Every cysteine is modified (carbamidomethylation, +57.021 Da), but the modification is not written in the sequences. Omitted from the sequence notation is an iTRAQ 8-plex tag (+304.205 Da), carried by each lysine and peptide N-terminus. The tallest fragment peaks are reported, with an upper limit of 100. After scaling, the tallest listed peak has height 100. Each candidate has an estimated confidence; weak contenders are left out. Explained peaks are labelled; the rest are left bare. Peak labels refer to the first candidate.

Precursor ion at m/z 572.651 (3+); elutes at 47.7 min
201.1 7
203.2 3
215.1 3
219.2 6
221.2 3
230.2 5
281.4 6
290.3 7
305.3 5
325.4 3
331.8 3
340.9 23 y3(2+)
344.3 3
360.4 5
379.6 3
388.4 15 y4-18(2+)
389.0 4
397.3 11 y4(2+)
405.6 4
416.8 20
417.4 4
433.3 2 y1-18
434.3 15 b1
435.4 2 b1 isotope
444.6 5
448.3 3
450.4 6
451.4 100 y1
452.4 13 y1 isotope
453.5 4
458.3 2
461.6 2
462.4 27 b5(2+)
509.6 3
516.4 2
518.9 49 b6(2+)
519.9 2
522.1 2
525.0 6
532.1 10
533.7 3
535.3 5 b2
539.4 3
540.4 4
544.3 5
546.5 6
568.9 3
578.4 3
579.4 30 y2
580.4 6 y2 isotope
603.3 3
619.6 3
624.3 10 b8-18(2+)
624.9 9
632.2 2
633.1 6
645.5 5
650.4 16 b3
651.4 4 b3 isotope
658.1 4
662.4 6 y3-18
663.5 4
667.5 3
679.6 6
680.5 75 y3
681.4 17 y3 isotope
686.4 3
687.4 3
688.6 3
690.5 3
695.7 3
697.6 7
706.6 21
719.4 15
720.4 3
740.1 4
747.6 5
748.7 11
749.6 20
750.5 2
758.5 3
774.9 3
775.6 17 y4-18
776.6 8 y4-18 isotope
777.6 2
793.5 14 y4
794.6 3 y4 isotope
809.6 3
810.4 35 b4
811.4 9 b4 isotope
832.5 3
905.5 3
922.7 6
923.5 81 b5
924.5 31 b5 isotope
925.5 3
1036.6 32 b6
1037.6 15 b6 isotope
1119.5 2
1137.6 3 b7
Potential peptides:
#1 ETDCLLTQK 99%
Explained intensity: 66%
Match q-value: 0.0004
Observed mass: 1714.931 Da
Stretches of unproven order: none

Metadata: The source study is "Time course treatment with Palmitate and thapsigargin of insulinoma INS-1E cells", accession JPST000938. Derived from Rattus rattus. The sample: material: INS-1E insulinoma cells; strain: INS-1E. Protease: trypsin. Instrument: LTQ Orbitrap Velos, CID. Expect fragment mass errors of up to 0.5 m/z.